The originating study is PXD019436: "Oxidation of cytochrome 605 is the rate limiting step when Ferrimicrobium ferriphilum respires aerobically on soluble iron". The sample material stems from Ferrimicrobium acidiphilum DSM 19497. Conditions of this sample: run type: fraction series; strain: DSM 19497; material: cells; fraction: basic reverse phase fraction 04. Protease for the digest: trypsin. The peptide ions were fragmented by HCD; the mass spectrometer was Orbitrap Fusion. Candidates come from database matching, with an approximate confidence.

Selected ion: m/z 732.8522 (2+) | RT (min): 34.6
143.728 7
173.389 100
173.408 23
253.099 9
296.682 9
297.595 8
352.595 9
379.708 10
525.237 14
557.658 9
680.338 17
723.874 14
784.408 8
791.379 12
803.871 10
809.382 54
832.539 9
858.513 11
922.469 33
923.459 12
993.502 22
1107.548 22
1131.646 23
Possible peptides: {"EDLNALEEAAAYR": 0.90}
Monoisotopic mass: 1463.6892 Da
Mass error: +0.4 ppm
Backbone bonds with an ion: 5 of 12
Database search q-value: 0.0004
Taxon: Ferrimicrobium acidiphilum
Precursor neutral mass: 1463.690 Da
Assigned peaks:
525.237: b5-18
680.338: y6
791.379: y7-18
809.382: y7
922.469: y8
993.502: y9
1107.548: y10